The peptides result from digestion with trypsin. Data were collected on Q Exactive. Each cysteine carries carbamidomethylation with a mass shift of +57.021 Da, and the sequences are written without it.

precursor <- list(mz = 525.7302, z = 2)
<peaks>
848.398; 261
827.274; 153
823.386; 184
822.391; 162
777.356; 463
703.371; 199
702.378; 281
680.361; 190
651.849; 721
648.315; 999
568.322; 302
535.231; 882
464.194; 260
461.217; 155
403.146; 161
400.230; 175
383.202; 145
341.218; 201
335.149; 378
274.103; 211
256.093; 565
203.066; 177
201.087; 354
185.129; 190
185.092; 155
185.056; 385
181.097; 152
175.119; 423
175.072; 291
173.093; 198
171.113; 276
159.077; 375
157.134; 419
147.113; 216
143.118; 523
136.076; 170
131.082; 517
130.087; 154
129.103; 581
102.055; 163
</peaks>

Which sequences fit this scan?
1. DSAELAECR 0.99

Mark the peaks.
- 648.315: y5
- 535.231: y4
- 256.093: b3-H2O
- 131.082: int SA-CO
- 777.356: y6
- 175.119: y1
- 157.134: int LA-CO
- 185.056: b2-H2O
- 335.149: y2
- 159.077: int SA
- 201.087: int AE
- 175.072: a2
- 848.398: y7
- 464.194: y3
- 274.103: b3
- 173.093: int AE-CO
- 185.129: int LA
- 203.066: b2
- 102.055: imm E
- 403.146: b4

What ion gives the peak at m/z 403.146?
m/z 403.146: b4, the first 4 residues (DSAE), charge 1+.

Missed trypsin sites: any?
There are none.

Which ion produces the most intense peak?
The peak at m/z 648.315 is y5: the last 5 residues (LAECR), charge 1+.

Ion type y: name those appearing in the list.
y1, y2, y3, y4, y5, y6 and y7.